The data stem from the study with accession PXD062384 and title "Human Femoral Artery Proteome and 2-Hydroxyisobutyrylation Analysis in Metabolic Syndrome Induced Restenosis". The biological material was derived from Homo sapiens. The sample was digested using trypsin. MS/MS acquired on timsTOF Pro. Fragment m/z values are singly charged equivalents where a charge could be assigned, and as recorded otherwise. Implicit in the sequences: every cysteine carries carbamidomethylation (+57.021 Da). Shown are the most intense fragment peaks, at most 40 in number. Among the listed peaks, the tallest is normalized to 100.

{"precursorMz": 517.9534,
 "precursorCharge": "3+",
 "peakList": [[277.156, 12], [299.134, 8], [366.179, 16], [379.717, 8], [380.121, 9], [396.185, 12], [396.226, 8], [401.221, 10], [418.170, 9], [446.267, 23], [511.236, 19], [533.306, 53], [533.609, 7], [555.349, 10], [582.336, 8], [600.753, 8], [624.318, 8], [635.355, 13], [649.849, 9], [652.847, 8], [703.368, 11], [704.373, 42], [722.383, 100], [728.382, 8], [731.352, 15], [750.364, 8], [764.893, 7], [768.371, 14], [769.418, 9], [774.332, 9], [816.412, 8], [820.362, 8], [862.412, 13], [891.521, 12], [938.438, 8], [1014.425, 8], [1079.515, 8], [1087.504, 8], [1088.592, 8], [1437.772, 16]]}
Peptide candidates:
- LVVHEGSPVTSISAR | 90%
Explained intensity: 46% | Bonds covered: 4 of 14 | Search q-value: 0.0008 | Taxon: Homo sapiens
Peak annotations:
  366.179 int. VHE
  401.221 b8-18^2+
  446.267 y4
  533.306 y5
  635.355 b6
  704.373 b7-18
  722.383 b7
  1088.592 b11-18